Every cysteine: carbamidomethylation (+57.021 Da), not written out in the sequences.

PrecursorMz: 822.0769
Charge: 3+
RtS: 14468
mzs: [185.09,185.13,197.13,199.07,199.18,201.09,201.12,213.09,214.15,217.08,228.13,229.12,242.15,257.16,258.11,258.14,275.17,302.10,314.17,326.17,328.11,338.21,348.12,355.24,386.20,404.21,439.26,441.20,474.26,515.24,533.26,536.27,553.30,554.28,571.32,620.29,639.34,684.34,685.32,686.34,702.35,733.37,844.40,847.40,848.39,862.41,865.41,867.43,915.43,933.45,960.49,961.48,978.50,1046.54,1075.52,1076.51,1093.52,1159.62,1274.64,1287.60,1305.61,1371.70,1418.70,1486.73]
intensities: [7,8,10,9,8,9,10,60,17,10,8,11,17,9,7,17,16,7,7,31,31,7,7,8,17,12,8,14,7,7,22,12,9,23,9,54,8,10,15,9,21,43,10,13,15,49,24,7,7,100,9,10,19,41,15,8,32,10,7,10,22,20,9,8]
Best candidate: QILSEMYIDPDLLAELSEEQK [0.99]
Mods: none; Formula: C108H174N24O39S; Precursor mass error: -0.1 ppm; Bonds covered: 16 of 20; Protein match: SH2 domain-containing protein 4A (SH2D4A, Q9H788); Position in protein: 4-24; Organism: Homo sapiens; Observed mass: 2463.209 Da; Residues the ladder does not order: Q1-I2, S4-M6, Q20-K21
Marked peaks: 275.17 y(2); 404.21 y(3); 533.26 y(4); 620.29 y(5); 733.37 y(6); 862.41 y(7); 933.45 y(8); 1046.54 y(9); 1159.62 y(10); 1274.64 y(11); 1371.70 y(12); 1486.73 y(13); 242.15 b(2); 355.24 b(3); 702.35 b(6); 865.41 b(7); 978.50 b(8); 1093.52 b(9); 1305.61 b(11); 1418.70 b(12); 257.16 y(2)-H2O; 258.14 y(2)-NH3; 386.20 y(3)-H2O; 515.24 y(4)-H2O; 844.40 y(7)-H2O; 915.43 y(8)-H2O; 338.21 b(3)-NH3; 553.30 b(5)-H2O; 554.28 b(5)-NH3; 684.34 b(6)-H2O; 685.32 b(6)-NH3; 847.40 b(7)-H2O; 848.39 b(7)-NH3; 960.49 b(8)-H2O; 961.48 b(8)-NH3; 1075.52 b(9)-H2O; 1076.51 b(9)-NH3; 1287.60 b(11)-H2O; 214.15 a(2); 185.09 int DP-CO; 185.13 int LA; 199.07 int SE-H2O; 201.09 int AE; 201.12 int LS; 213.09 int DP; 217.08 int SE; 229.12 int ID; 258.11 int EQ; 314.17 int LAE; 326.17 int IDP; 328.11 int DPD; 348.12 int SEM; 439.26 int PDLL; 441.20 int IDPD; 639.34 int PDLLAE

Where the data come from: The sample is from Homo sapiens. Peptides were produced with trypsin as the protease. Which fragmentation method? HCD.